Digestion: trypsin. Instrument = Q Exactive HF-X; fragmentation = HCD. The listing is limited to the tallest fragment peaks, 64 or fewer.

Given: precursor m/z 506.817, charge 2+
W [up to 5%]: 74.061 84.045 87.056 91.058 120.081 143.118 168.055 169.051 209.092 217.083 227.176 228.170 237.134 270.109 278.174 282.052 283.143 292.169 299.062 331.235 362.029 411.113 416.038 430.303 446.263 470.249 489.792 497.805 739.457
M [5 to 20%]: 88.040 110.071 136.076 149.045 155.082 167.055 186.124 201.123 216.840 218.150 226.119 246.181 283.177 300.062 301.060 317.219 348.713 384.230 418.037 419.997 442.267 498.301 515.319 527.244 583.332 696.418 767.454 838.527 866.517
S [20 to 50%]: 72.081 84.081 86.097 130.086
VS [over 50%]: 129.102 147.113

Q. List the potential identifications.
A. NRQAILAVK (confidence 98%)

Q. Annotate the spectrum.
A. imm V = 72.081; imm Q-NH3 = 84.045; imm K-NH3 = 84.081; imm L/I = 86.097; a1 = 87.056; y1-H2O = 129.102; y1-NH3 = 130.086; y1 = 147.113; y2-H2O = 228.170; y2 = 246.181; b5++ = 292.169; y3 = 317.219; b6++ = 348.713; b7++ = 384.230; y4 = 430.303; b4 = 470.249; precursor-NH3++ = 498.301; b5 = 583.332; b6 = 696.418; a7 = 739.457; b7 = 767.454; a8 = 838.527; b8 = 866.517

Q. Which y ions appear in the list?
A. y1, y2, y3 and y4.

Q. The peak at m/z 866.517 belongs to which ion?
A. m/z 866.517: b8, the first 8 residues (NRQAILAV), charge 1+.

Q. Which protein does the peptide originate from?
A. Pleckstrin homology-like domain family A member 1 (Phlda1, Q62392), residues 279 to 287.

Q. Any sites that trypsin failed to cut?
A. 1 altogether: after R2.